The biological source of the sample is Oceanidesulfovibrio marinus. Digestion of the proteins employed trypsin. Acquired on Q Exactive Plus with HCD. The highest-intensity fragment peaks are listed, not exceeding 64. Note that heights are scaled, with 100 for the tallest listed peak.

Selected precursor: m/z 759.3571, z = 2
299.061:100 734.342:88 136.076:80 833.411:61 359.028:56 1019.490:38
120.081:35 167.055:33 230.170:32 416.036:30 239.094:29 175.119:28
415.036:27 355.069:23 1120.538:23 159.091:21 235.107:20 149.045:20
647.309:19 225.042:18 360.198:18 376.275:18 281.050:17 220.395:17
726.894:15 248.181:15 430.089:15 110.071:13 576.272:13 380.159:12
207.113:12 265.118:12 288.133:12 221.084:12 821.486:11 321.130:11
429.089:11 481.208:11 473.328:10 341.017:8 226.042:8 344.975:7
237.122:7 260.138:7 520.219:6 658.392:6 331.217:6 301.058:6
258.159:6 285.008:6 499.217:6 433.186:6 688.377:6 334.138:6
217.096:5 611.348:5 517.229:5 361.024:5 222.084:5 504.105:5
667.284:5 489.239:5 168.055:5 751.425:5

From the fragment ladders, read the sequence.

The neutral mass of the precursor (m/z 759.3571, 2+) is 1516.700 Da.

y-ion ladder, read starting at the C-terminus, from H2O plus a proton (19.018):
y1 175.119: +156.101 = R
y3 360.198: +185.079 = possibly A + N, or G + Q
y4 489.239: +129.041 = E
y5 576.272: +87.033 = S
y6 647.309: +71.037 = A
y7 734.342: +87.033 = S
y8 833.411: +99.069 = V
y9 1019.490: +186.079 = W
y10 1120.538: +101.048 = T
Mass difference, last y ion to MH+: 397.17 = a stretch of undetermined residues

The b series is read from the N-terminus and starts from a proton (1.007):
b2 235.107: +234.100 = possibly A + Y, or F + S, or H + P
b4 499.217: +264.110 = possibly T + Y

From b 235.107, y 1120.538 and the neutral mass: 163.07 = Y

These singly charged ions give only part of the sequence: [gap 234.100]YTWVSASE[gap 185.079]R.

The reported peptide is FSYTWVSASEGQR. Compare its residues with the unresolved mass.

234.100 Da is FS, whose residues add up to 234.100.
185.079 Da is GQ, whose residues add up to 185.080.
Calculated mass 1516.695 Da; observed 1516.700 Da.

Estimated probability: 0.99
Ion assignments:
ion	m/z
Imm-F	120.081
Imm-Y	136.076
Imm-W	159.091
y1	175.119
a2	207.113
b2-18	217.096
b2	235.107
internal YT-28	237.122
internal TW-28	260.138
internal YT	265.118
internal TW	288.133
y3	360.198
b3-18	380.159
b4-18	481.208
y4	489.239
b4	499.217
y5	576.272
y6	647.309
b5-18	667.284
y7	734.342
y8	833.411
y9	1019.490
y10	1120.538